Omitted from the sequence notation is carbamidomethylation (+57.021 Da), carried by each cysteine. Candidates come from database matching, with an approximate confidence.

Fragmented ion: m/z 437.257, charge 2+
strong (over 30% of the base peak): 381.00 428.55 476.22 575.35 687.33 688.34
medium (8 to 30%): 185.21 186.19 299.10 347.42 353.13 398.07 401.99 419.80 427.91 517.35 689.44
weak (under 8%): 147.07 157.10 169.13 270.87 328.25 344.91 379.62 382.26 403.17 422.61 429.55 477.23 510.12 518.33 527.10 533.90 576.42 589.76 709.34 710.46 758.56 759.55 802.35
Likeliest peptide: ANLVESIK - confident
Molecular formula: C38H68N10O13
Monoisotopic mass: 872.4967 Da
Cleavages seen: 6 of 7
Precursor neutral mass: 872.499 Da
Residues the ladder does not order: S6-I7
Matched peaks: 147.07 is y(1)+, 169.13 is b(2)-NH3+, 186.19 is b(2)+, 299.10 is b(3)+, 347.42 is y(3)+, 398.07 is b(4)+, 401.99 is y(7)++, 428.55 is precursor-H2O++, 476.22 is y(4)+, 477.23 is y(4)+ isotope, 510.12 is b(5)-NH3+, 527.10 is b(5)+, 575.35 is y(5)+, 576.42 is y(5)+ isotope, 688.34 is y(6)+, 689.44 is y(6)+ isotope, 709.34 is b(7)-H2O+, 802.35 is y(7)+

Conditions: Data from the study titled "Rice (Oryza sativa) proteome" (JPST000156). The sample originates from Oryza sativa. The sample: material: undifferentiated cultured cells; extract: tryptic digest; fraction: IEF fraction 4. The peptides result from digestion with trypsin. Source instrument: LTQ Orbitrap. Fragment tolerance: 0.5 m/z.